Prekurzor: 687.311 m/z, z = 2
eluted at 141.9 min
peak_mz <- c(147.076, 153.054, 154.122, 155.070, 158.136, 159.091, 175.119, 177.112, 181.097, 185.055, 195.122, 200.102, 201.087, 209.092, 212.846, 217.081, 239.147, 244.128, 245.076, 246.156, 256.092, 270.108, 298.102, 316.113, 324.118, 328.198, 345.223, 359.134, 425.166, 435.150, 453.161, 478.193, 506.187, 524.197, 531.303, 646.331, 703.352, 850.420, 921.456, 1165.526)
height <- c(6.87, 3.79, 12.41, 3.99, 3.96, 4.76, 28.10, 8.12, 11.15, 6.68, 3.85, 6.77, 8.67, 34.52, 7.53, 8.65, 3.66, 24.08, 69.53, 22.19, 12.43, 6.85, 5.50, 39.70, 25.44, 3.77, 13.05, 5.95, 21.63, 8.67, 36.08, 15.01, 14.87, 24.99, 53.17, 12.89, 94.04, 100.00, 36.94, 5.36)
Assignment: [-17.0265]-QPDEAFGDWVAR
Confidence: almost certain, 99%
Other possibilities: none
Calculated monoisotopic mass: 1372.6048 Da | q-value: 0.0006 | Source protein: assimilatory sulfite reductase (ferredoxin) (CHLRE_16g693202v5, A0A2K3CSG3) | Protein's organism: Chlamydomonas reinhardtii | Stretches of unproven order: Q1-P2
Peaks accounted for: 159.091 immonium W; 175.119 y1; 181.097 a2; 201.087 internal-EA; 209.092 b2; 217.081 internal-DE-28; 245.076 internal-DE; 246.156 y2; 298.102 internal-DEA-18; 316.113 internal-DEA; 324.118 b3; 328.198 y3-17; 345.223 y3; 359.134 internal-GDW; 425.166 a4; 435.150 b4-18; 453.161 b4; 506.187 b5-18; 524.197 b5; 531.303 y4; 646.331 y5; 703.352 y6; 850.420 y7; 921.456 y8; 1165.526 y10

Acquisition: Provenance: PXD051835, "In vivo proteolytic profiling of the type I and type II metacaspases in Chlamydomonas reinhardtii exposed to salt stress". Sample organism: Chlamydomonas reinhardtii. The sample: material: cells; extract: N-terminal peptides enriched by strong cation exchange; mix: wild type (light label) and metacaspase mutant (heavy label). The proteins had been digested by trypsin. Instrument: Q Exactive HF; fragmentation: HCD.